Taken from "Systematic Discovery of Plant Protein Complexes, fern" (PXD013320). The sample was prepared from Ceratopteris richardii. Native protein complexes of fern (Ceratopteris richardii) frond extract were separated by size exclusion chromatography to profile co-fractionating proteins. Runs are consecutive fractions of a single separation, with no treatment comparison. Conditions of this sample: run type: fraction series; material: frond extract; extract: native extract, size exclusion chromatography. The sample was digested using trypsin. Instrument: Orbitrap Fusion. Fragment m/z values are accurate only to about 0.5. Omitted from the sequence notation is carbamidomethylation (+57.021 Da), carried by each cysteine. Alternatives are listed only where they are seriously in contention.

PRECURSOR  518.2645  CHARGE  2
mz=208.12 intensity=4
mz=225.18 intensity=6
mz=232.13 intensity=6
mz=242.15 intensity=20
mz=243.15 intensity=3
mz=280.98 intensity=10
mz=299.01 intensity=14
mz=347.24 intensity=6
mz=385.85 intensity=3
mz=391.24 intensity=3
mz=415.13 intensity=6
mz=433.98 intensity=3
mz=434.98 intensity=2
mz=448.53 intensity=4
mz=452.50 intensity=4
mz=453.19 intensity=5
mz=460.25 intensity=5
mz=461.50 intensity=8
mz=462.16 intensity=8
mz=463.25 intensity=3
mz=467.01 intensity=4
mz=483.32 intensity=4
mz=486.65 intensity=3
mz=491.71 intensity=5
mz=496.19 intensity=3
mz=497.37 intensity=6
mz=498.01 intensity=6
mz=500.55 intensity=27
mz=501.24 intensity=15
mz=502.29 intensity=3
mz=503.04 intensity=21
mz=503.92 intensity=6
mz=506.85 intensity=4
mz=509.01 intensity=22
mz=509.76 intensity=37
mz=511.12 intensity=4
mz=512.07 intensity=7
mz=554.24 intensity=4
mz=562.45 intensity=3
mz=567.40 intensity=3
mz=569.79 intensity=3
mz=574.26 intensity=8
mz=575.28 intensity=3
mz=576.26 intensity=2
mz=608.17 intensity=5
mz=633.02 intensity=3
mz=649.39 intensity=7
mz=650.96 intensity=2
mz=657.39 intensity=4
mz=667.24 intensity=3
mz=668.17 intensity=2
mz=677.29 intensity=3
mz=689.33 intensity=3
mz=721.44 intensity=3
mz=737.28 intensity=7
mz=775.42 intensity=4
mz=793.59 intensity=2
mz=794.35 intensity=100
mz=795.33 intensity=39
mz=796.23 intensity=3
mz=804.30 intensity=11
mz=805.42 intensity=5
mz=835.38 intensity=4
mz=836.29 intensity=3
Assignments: 232.13 -> y(2), 347.24 -> y(3), 460.25 -> y(4), 574.26 -> y(5), 737.28 -> y(6), 794.35 -> y(7), 461.50 -> y(8) 2+, 242.15 -> b(2), 299.01 -> b(3), 462.16 -> b(4), 576.26 -> b(5), 689.33 -> b(6), 804.30 -> b(7), 225.18 -> b(2)-NH3, 280.98 -> b(3)-H2O, 509.01 -> prec-H2O 2+, 463.25 -> b(4) 13C, 575.28 -> y(5) 13C, 795.33 -> y(7) 13C, 805.42 -> b(7) 13C
Putative peptide: LQGYNLDGR
Probability: 99%
Competing matches: none
Mods: none; Matched intensity: 53%; Bonds covered: 7 of 8; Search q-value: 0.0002; Neutral mass: 1034.514 Da; Order taken from the database: G8-R9